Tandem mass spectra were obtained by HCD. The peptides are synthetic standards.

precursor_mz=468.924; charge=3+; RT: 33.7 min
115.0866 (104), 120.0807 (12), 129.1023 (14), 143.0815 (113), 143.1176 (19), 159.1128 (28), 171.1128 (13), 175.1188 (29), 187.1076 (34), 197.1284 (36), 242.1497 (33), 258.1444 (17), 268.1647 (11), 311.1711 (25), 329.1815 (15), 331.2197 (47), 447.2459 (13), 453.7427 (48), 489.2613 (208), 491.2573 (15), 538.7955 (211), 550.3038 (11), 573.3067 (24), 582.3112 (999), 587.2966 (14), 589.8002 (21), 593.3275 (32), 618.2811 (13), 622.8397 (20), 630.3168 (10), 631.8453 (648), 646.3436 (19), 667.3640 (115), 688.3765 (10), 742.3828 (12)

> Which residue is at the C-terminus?
Arginine (R)

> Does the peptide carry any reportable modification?
No modification to report.

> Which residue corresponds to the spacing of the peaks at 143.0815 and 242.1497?
The gap equals 99.0682 and corresponds to valine (V), which has a residue mass of 99.0684.

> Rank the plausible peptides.
#1 AAVSVAFAEVERR [99%]

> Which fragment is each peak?
582.3112 [y10++] | 631.8453 [y11++] | 538.7955 [y9++] | 489.2613 [y8++] | 667.3640 [y12++] | 143.0815 [b2] | 115.0866 [a2] | 453.7427 [y7++] | 331.2197 [y2] | 187.1076 [int(VS)] | 242.1497 [b3] | 175.1188 [y1] | 159.1128 [int(VS-CO)] | 311.1711 [b4-H2O] | 573.3067 [y10-H2O++] | 622.8397 [y11-H2O++] | 143.1176 [int(AV-CO)] | 258.1444 [int(AVS)] | 329.1815 [b4] | 171.1128 [int(AV)] | 742.3828 [y6-NH3] | 120.0807 [Imm-F] | 688.3765 [y5]

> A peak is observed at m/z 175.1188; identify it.
At m/z 175.1188: y1, corresponding to the last residue (R), charge 1+.

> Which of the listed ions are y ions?
y1, y2, y5, y7, y8, y9, y10, y11 and y12.

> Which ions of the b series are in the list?
b2, b3 and b4.

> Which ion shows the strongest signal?
At m/z 582.3112 the ion is y10++, which denotes the last 10 residues (SVAFAEVERR), charge 2+.